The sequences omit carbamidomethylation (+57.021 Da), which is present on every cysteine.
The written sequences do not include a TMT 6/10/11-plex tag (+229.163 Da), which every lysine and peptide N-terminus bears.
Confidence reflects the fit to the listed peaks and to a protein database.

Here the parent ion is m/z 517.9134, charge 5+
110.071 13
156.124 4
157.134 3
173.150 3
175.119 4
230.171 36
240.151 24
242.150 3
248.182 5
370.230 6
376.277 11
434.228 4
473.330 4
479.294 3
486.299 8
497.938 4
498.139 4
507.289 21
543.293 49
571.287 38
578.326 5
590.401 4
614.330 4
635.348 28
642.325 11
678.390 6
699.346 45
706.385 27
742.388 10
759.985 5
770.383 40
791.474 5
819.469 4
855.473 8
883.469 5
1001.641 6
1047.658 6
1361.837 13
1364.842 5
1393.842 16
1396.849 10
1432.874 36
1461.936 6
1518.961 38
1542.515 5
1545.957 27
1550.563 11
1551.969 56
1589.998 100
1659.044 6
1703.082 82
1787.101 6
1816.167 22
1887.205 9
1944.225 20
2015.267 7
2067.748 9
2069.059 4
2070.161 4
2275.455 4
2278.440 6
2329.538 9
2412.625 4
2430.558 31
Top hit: M[Oxidation]GHAGAIIAGGKGGAKEK (secure, 99%)
Calculated mass: 2584.5295 Da | Precursor error: +0.5 ppm | Share of listed intensity explained: 65% | Source protein: Succinate--CoA ligase [ADP/GDP-forming] subunit alpha, mitochondrial (SUCLG1, P53597) | Species: Homo sapiens | Observed mass: 2584.531 Da
Ion assignments: {"imm. H": 110.07, "cleaved tag": 230.17, "internal-GAI": 242.15, "b2-CH4SO": 370.23, "y1": 376.28, "b2": 434.23, "b3-CH4SO": 507.29, "a3": 543.29, "b3": 571.29, "b4-CH4SO": 578.33, "a4": 614.33, "b5-CH4SO": 635.35, "b4": 642.33, "b5": 699.35, "b6-CH4SO": 706.39, "a6": 742.39, "y9(2+)": 759.99, "b6": 770.38, "b7-CH4SO": 819.47, "a7": 855.47, "b7": 883.47, "y6": 1047.66, "y8": 1461.94, "y9": 1518.96, "y10": 1590.00, "y11": 1703.08, "y12": 1816.17, "y13": 1887.21, "y14": 1944.23, "y15": 2015.27}

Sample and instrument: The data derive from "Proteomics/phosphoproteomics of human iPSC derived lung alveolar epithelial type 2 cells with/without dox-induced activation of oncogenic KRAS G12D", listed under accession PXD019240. Source species: Homo sapiens. Recorded for this sample: strain: iPSC line with NKX2-1 GFP and SFTPC tdTomato reporters; material: iPSC-derived alveolar epithelial type 2 cells; genotype: doxycycline-inducible KRAS G12D in AAVS1; extract: whole proteome; tmt mix: doxycycline vs vehicle. Proteolysis: trypsin. Run on Q Exactive HF-X. These are deconvoluted peaks, so an ion of higher charge, the precursor included, can appear at its 1+ m/z.